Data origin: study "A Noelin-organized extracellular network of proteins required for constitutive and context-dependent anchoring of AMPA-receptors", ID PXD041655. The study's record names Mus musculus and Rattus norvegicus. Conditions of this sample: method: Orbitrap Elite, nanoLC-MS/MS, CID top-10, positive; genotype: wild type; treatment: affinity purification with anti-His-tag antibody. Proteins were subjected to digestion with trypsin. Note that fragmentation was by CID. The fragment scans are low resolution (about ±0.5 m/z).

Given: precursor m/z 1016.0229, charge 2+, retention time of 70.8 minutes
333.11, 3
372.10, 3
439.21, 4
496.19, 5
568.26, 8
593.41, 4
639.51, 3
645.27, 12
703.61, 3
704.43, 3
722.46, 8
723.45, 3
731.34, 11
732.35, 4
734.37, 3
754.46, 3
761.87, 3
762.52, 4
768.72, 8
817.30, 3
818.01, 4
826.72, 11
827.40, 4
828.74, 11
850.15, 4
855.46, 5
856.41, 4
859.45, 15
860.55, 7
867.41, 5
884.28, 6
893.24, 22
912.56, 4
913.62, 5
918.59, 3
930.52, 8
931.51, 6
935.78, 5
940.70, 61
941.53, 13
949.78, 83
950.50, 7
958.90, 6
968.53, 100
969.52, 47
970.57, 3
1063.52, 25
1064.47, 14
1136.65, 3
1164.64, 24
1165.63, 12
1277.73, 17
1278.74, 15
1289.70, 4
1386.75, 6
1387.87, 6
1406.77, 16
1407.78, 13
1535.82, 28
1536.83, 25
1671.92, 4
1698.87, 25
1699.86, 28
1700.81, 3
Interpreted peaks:
333.11  y3 +KAD
496.19  y4 +Y
754.46  y6 +EE
867.41  y7 +L
1063.52  y9 +PV
1289.70  y11 +LI
1386.75  y12 +P
828.74  y14(2+) +LR
893.24  y15(2+) +E
645.27  b5
855.46  b7 +PL
968.53  b8 +I
1164.64  b10 +PV
1277.73  b11 +L
1406.77  b12 +E
1535.82  b13 +E
1698.87  b14 +Y
949.78  b16(2+) +KA
940.70  b16-H2O(2+)
827.40  a7
1136.65  a10
856.41  b7 iso1
969.52  b8 iso1
1064.47  y9 iso1
1165.63  b10 iso1
1278.74  b11 iso1
1387.87  y12 iso1
1407.78  b12 iso1
1536.83  b13 iso1
1699.86  b14 iso1
Best candidate: MDELRPLIPVLEEYKAD
Estimated confidence: confident
Alternatives: none in contention
Molecular formula: C91H147N21O29S | Theoretical neutral mass: 2030.0394 Da | Precursor error: -4.0 ppm | Bond coverage: 12 of 16 | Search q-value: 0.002 | Precursor neutral mass: 2030.031 Da | Peptide ends: one end was not made by the enzyme | Order not fixed by the main ion series: M1-D2, L4-R5, P9-V10, K15-A16